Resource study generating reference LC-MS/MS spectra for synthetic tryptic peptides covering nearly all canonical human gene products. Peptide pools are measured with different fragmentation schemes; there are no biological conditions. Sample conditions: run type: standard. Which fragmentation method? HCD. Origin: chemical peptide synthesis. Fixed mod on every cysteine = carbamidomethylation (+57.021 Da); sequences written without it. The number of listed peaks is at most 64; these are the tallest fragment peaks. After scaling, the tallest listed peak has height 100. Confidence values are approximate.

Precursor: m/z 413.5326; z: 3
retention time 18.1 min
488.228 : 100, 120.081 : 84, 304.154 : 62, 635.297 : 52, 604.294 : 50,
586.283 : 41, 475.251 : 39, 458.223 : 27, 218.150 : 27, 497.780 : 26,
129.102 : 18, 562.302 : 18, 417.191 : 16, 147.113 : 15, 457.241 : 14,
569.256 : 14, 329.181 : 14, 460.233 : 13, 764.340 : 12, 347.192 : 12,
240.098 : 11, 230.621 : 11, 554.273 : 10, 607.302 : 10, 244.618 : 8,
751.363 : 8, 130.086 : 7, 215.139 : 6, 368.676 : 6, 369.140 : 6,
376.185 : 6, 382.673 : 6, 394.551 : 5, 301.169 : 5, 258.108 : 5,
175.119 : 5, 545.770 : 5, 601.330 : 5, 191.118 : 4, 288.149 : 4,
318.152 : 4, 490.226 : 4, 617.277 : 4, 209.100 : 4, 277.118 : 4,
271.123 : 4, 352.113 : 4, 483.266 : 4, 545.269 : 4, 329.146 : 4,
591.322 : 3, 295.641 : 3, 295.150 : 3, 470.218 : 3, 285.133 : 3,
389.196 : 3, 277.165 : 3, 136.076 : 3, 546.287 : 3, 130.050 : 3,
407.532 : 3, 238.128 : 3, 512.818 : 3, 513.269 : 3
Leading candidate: MREAFEQEAK (prob. 99%)
Mods: none
Elemental formula: C52H83N15O18S
Precursor error: -0.1 ppm
Neutral mass: 1237.576 Da
Order not shown by the fragments: none
Peak labels: Imm-F = 120.08, y1-H2O = 129.10, y1-NH3 = 130.09, y1 = 147.11, b3^2+ = 209.10, y2 = 218.15, y4^2+ = 238.13, internal EQ-H2O = 240.10, b4^2+ = 244.62, internal EQ = 258.11, b2-NH3 = 271.12, internal FE = 277.12, b2 = 288.15, b5^2+ = 318.15, internal QEA = 329.15, y3-H2O = 329.18, y3 = 347.19, y6^2+ = 376.19, b6^2+ = 382.67, a3 = 389.20, precursor-H2O^3+ = 407.53, b3 = 417.19, y4-H2O = 457.24, y4-NH3 = 458.22, a4 = 460.23, b4-H2O = 470.22, y4 = 475.25, b4 = 488.23, y9-H2O^2+ = 545.27, y9-H2O^2+ isotope = 545.77, y9^2+ = 554.27, y5-H2O = 586.28, y5 = 604.29, a5 = 607.30, b5 = 635.30, y6 = 751.36, b6 = 764.34